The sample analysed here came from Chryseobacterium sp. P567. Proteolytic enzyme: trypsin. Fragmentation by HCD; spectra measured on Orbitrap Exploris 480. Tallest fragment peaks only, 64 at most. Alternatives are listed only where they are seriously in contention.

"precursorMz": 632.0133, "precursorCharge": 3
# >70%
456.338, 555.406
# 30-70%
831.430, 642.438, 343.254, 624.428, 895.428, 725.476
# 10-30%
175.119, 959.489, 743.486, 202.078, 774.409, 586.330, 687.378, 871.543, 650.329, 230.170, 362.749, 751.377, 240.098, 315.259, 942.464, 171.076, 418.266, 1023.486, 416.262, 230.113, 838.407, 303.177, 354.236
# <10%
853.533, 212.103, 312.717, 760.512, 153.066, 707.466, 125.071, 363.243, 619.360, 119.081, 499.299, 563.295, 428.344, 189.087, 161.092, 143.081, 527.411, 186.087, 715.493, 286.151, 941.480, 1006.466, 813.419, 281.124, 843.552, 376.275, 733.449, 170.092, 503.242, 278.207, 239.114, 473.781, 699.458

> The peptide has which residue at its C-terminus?
R, that is, arginine.

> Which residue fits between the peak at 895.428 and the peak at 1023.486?
That is a gap of 128.058, so it matches glutamine (Q) (residue mass 128.059).

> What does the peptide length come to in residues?
Peptide length = 15 residues.

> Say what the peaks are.
161.092 is internal ST-CO, 171.076 is internal ST-H2O, 175.119 is y1, 186.087 is internal QG, 189.087 is internal ST, 212.103 is internal TQ-H2O, 230.113 is internal TQ, 230.170 is intact tag, 286.151 is y2-NH3, 303.177 is y2, 315.259 is a1, 343.254 is b1, 416.262 is y3, 428.344 is a2, 456.338 is b2, 499.299 is y4-CH4SO, 503.242 is y9-H2O^2, 527.411 is a3, 555.406 is b3, 563.295 is y4, 586.330 is y5-CH4SO, 624.428 is b4-H2O, 642.438 is b4, 650.329 is y5, 687.378 is y6-CH4SO, 715.493 is a5, 725.476 is b5-H2O, 743.486 is b5, 751.377 is y6, 774.409 is y7-CH4SO, 831.430 is y8-CH4SO, 838.407 is y7, 843.552 is a6, 853.533 is b6-H2O, 871.543 is b6, 895.428 is y8, 959.489 is y9-CH4SO, 1006.466 is y9-NH3, 1023.486 is y9

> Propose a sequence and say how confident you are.
- [TMT6plex]-IIVSTQQGSTSM[Oxidation]LQR, 0.99

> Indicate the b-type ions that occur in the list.
b1, b2, b3, b4, b5 and b6.

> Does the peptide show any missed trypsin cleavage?
Zero missed sites.